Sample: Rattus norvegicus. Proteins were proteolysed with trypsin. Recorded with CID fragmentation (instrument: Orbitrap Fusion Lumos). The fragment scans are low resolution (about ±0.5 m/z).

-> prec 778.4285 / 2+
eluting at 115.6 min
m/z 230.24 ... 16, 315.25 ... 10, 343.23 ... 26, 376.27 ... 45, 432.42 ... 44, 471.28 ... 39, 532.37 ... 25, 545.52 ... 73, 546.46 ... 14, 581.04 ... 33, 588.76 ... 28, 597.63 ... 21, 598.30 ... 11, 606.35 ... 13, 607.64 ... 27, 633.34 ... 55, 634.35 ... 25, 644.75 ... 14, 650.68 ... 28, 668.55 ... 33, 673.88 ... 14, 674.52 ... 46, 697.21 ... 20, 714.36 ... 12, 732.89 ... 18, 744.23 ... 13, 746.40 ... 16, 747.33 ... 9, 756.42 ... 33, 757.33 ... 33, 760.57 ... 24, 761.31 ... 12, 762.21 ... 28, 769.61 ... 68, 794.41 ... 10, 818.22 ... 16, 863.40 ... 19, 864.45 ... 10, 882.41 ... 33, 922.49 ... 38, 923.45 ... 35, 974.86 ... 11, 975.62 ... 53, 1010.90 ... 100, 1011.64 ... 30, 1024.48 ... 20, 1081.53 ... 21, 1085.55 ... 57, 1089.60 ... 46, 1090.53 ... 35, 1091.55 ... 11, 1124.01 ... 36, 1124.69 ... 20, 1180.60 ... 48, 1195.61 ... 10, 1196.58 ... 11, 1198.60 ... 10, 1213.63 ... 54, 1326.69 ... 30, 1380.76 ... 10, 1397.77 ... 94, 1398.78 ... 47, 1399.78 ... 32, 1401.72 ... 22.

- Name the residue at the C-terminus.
  That is lysine (K).

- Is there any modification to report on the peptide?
  Yes. Mods: a TMT 6/10/11-plex tag on the N-terminus, carbamidomethylation on C4 and a TMT 6/10/11-plex tag on K9.

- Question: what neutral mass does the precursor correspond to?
  Neutral mass = 2 × (m/z − 1.00728) = 1554.842 Da.

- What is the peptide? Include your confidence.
  [+229.1629]-LQYC[+57.0215]ETGVK[+229.1629], probability 0.99

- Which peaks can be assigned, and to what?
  {"a1": 315.25, "b1": 343.23, "y1": 376.27, "b2": 471.28, "y3": 532.37, "y8-18(2+)": 598.30, "a3": 606.35, "y4": 633.34, "b3": 634.35, "prec-18(2+)": 769.61, "b4": 794.41, "y6": 922.49, "b6": 1024.48, "b7": 1081.53, "y7": 1085.55, "b8": 1180.60, "y8-18": 1195.61, "y8-17": 1196.58, "y8": 1213.63}